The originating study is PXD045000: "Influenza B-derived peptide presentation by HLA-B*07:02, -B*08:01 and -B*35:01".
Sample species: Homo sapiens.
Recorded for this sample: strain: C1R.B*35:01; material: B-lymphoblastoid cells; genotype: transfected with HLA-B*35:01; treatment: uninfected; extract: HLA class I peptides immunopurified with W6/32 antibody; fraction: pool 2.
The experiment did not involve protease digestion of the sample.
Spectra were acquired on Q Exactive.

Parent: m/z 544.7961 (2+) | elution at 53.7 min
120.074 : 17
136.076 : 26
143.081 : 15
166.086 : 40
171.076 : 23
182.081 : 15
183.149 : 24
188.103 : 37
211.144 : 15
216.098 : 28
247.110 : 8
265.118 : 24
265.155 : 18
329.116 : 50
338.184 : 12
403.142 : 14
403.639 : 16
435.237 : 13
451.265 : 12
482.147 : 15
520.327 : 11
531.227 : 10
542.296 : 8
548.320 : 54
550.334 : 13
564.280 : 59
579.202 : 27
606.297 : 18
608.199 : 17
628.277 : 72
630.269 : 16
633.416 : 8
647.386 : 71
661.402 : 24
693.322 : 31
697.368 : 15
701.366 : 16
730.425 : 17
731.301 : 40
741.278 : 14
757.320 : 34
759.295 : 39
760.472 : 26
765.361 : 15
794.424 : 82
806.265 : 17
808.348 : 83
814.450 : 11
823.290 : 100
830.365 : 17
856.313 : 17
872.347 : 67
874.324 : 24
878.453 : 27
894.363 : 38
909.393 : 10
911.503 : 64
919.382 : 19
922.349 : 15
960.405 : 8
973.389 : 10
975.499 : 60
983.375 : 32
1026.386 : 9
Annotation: y(1) = 182.08, y(2) = 329.12, y(6) = 765.36, y(7) = 878.45, y(8) = 975.50, b(2) = 211.14, b(5) = 548.32, b(6) = 661.40, b(7) = 760.47, y(2)-CH4SO = 265.12, y(6)-CH4SO = 701.37, y(7)-CH4SO = 814.45, y(8)-CH4SO = 911.50, a(2) = 183.15, a(5) = 520.33, immonium Y = 136.08
Likeliest peptide: LPLSHLVM[Oxidation]Y - 99%
Modifications: oxidation on M8
Theoretical neutral mass: 1087.5736 Da
Bonds covered: 7 of 8
Precursor neutral mass: 1087.578 Da
Stretches of unproven order: S4-H5